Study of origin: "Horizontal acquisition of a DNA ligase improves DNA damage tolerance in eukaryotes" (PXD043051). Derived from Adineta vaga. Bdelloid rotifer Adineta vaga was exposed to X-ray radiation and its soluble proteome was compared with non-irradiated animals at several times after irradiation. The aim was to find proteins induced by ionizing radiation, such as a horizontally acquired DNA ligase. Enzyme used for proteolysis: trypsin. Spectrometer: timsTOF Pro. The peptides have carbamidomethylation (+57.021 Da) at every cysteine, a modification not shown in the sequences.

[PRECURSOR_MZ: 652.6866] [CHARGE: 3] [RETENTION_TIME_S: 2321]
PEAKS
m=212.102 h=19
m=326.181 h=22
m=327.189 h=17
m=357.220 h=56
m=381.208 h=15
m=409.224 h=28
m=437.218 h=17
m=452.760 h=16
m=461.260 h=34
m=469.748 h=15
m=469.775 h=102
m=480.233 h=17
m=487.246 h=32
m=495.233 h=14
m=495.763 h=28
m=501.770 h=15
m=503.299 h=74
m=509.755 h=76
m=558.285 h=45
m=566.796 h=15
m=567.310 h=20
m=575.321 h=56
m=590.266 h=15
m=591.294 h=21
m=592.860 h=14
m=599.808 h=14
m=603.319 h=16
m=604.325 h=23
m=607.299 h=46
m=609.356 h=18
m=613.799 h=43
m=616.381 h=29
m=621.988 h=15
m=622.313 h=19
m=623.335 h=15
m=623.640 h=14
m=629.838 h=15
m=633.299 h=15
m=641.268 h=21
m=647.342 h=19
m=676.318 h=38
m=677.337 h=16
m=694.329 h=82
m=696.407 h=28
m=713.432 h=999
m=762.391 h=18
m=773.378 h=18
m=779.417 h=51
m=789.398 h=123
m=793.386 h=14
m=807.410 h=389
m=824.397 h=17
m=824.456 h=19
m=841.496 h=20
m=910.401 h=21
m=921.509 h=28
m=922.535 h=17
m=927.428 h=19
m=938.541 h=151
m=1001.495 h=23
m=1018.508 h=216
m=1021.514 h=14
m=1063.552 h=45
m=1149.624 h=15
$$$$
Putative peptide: GAVNHQSIPNPQPISQLR (0.90)
Modified residues: none
Formula: C84H138N28O26
Calculated mass: 1955.0337 Da
Precursor error: +2.2 ppm
Matched intensity: 81%
Cleavages seen: 8 of 17
Order not fixed by the main ion series: G1-Q6, P9-N10, S15-R18
Peak identities: 212.102 = PN internal | 357.220 = y(6)^2 | 437.218 = PNPQ internal | 461.260 = y(8)-NH3^2 | 469.775 = y(8)^2 | 503.299 = y(4) | 509.755 = b(10)^2 | 558.285 = b(11)^2 | 575.321 = y(10)^2 | 590.266 = b(6)-NH3 | 607.299 = b(6) | 613.799 = b(12)-NH3^2 | 616.381 = y(5) | 622.313 = b(12)^2 | 676.318 = b(7)-H2O | 694.329 = b(7) | 696.407 = y(6)-NH3 | 713.432 = y(6) | 762.391 = b(15)-NH3^2 | 779.417 = a(8) | 789.398 = b(8)-H2O | 807.410 = b(8) | 824.456 = y(7)-NH3 | 841.496 = y(7) | 921.509 = y(8)-NH3 | 938.541 = y(8) | 1001.495 = b(10)-NH3 | 1018.508 = b(10) | 1149.624 = y(10)